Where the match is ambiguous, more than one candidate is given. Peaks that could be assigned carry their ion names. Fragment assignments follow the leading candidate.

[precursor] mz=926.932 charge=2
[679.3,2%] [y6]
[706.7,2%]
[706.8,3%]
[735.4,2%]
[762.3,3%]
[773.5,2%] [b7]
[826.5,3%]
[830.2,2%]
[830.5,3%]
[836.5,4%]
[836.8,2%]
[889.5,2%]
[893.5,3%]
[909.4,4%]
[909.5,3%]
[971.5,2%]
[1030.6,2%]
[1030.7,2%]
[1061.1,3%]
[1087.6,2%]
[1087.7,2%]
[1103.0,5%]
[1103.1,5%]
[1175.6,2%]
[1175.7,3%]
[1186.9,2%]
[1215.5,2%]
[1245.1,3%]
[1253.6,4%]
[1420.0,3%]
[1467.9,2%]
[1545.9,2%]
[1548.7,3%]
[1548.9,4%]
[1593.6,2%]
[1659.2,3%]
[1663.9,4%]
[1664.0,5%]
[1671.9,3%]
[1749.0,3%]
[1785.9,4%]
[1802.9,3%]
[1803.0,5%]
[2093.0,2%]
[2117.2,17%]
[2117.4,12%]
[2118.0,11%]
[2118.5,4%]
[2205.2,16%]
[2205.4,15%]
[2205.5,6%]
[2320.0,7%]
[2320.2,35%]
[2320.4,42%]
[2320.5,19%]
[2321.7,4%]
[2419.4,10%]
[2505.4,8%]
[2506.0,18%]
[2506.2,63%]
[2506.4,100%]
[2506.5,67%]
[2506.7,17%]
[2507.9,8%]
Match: MAELEQAMAQAAEFANK (prob. 0.90)
Modified residues: none | Formula: C78H125N21O27S2 | Matched intensity: 1% | Backbone bonds with an ion: 2 of 16 | From protein: Chaperone protein DnaK (dnaK, Q6MT06) | Protein positions: 560-576 | Measured neutral mass: 1851.849 Da

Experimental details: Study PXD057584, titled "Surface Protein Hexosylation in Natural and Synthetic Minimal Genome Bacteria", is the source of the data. Species listed for the study: Mycoplasmoides genitalium G37 and Mycoplasma mycoides subsp. capri str. GM12. Sample conditions: strain: JCVI-Syn3A; material: membrane-enriched cell fraction; genotype: synthetic minimal genome; medium: SP4 medium with 3 mg/mL maltose; time: stationary phase; extract: trypsin/Lys-C digest, C18 cleanup. The proteins were cleaved with trypsin. Instrument used: LTQ Orbitrap Velos Pro. Expect fragment mass errors of up to 0.5 m/z.